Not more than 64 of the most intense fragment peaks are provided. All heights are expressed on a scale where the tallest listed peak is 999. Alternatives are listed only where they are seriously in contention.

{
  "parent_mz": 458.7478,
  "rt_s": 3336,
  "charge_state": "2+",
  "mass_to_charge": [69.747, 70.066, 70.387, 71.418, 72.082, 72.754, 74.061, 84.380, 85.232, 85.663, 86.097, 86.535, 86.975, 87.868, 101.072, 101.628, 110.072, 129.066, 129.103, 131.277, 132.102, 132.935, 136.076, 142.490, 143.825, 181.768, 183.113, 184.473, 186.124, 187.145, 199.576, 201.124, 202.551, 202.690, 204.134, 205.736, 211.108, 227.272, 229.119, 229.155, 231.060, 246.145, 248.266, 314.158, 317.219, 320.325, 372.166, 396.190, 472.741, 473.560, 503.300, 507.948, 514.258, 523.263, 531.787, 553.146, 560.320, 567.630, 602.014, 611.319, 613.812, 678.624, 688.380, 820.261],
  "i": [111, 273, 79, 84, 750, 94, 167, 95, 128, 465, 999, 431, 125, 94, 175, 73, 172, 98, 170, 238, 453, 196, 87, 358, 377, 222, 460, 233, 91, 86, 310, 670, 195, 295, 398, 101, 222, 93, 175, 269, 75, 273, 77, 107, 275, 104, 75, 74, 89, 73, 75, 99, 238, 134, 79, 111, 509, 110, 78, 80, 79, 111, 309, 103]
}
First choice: EVGAGWIGK
Probability: 0.99
Mods: none | Calculated mass: 915.4814 Da | Explained intensity: 36% | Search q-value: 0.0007 | Source protein: Peroxisomal multifunctional enzyme type 2 (HSD17B4, P51659) | Residues: 238-246 | Neutral mass: 915.481 Da | Residues the ladder does not order: E1-V2, G3-A4, G8-K9
Matched peaks: 72.082: imm V; 86.097: imm L/I; 129.103: y1-H2O; 186.124: y2-H2O; 201.124: a2; 204.134: y2; 211.108: b2-H2O; 229.119: b2; 317.219: y3; 372.166: internal-GAGW; 396.190: b5-H2O; 503.300: y4; 560.320: y5; 688.380: y7

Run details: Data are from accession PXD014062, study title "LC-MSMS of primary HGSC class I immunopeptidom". Species of origin: Homo sapiens. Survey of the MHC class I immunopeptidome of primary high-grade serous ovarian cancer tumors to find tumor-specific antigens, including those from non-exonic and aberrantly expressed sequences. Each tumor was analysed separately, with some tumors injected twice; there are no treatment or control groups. The sample: material: ovarian tumor tissue; clinical group: high-grade serous ovarian carcinoma; extract: MHC class I immunoprecipitated peptides (W6/32). Sample preparation did not include digestion with a protease. Mass spectrometer: Q Exactive HF.